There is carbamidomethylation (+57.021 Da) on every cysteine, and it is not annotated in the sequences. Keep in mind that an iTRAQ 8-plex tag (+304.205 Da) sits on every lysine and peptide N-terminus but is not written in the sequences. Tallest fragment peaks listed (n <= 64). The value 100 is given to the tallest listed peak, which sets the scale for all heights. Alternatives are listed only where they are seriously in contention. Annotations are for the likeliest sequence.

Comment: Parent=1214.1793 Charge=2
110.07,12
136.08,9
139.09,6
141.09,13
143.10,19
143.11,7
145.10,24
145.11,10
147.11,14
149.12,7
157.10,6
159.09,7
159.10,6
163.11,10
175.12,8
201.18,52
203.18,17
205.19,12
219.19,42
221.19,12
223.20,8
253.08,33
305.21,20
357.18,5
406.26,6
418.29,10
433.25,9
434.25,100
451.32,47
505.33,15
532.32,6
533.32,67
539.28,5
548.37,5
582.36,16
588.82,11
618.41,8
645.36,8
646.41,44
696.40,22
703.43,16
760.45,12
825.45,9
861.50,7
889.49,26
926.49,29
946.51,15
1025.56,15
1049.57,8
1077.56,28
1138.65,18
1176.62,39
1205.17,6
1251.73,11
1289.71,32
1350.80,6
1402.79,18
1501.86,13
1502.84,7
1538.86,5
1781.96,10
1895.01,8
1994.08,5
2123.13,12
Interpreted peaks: [(357.18, "internal-LGGE"), (406.26, "a1"), (434.25, "b1"), (451.32, "y1"), (505.33, "a2"), (533.32, "b2"), (582.36, "y2"), (618.41, "a3"), (646.41, "b3"), (696.40, "y3"), (703.43, "b4"), (760.45, "b5"), (825.45, "y4"), (861.50, "a6"), (889.49, "b6"), (926.49, "y5"), (946.51, "b7"), (1025.56, "y6"), (1077.56, "b8"), (1138.65, "y7"), (1176.62, "b9"), (1205.17, "prec-18(2+)"), (1251.73, "y8"), (1289.71, "b10"), (1350.80, "y9"), (1402.79, "b11"), (1501.86, "b12"), (1538.86, "y11"), (1895.01, "y15"), (1994.08, "y16")]
Likeliest peptide: EVLGGEGMVILVTENMK
Certainty: confident, 99%
Calculated monoisotopic mass: 2426.3374 Da
Bond coverage: 16 of 16
Observed mass: 2426.344 Da
Stretches of unproven order: none

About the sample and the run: Sampled organism(s): Penaeus vannamei. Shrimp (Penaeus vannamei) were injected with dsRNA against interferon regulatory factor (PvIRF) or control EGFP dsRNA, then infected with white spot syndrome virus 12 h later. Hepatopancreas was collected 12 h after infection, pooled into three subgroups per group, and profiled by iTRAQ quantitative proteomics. Recorded for this sample: material: hepatopancreas; treatment: white spot syndrome virus infection; time: 12 h post infection. The digestion used trypsin. Data acquired on Q Exactive HF.